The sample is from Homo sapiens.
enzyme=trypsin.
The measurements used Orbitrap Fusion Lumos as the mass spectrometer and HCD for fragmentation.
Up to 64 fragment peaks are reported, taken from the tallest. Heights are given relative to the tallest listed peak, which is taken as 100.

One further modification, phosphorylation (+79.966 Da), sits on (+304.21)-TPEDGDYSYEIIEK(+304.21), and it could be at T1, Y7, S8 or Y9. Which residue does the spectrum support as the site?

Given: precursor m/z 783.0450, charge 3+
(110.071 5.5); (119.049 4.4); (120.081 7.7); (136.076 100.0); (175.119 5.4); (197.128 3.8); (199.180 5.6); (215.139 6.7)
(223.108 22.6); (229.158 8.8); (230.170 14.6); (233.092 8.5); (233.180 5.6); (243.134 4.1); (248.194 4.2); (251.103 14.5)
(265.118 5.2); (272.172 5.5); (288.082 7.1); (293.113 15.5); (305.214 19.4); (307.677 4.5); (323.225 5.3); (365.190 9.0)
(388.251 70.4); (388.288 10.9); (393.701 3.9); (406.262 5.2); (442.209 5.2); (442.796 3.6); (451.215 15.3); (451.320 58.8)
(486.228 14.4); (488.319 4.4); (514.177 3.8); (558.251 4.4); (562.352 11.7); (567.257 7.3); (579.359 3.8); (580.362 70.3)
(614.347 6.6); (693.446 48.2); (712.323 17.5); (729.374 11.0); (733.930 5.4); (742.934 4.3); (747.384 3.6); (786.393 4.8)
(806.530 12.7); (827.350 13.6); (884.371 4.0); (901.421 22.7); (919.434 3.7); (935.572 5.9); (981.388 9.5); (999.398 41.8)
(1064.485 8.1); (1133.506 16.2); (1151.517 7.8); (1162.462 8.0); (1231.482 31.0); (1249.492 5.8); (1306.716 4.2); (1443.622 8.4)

Localization to T1 is in line with b1 at 486.228, b3 at 712.323 and b6 at 999.398; localization to Y7 is not. T1, not S8, is consistent with b1 at 486.228, b3 at 712.323 and b6 at 999.398. It is T1, and not Y9, that fits b1 at 486.228, b3 at 712.323 and b6 at 999.398. It sits on T1: (+304.21)-T(+79.97)PEDGDYSYEIIEK(+304.21).

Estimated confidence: 99%
Labelled peaks:
* 136.076 = immonium Y
* 215.139 = internal EI-CO
* 223.108 = internal YS-CO
* 233.092 = internal YS-H2O
* 243.134 = internal EI
* 251.103 = internal YS
* 265.118 = internal YE-CO
* 288.082 = internal DGD
* 293.113 = internal YE
* 305.214 = cleaved tag
* 451.320 = y1
* 486.228 = b1
* 514.177 = internal PEDGD
* 562.352 = y2-H2O
* 580.362 = y2
* 614.347 = b3-H3PO4
* 693.446 = y3
* 712.323 = b3
* 729.374 = b4-H3PO4
* 786.393 = b5-H3PO4
* 806.530 = y4
* 827.350 = b4
* 884.371 = b5
* 901.421 = b6-H3PO4
* 935.572 = y5
* 981.388 = b6-H2O
* 999.398 = b6
* 1064.485 = b7-H3PO4
* 1151.517 = b8-H3PO4
* 1162.462 = b7
* 1231.482 = b8-H2O
* 1249.492 = b8
* 1443.622 = b10-H3PO4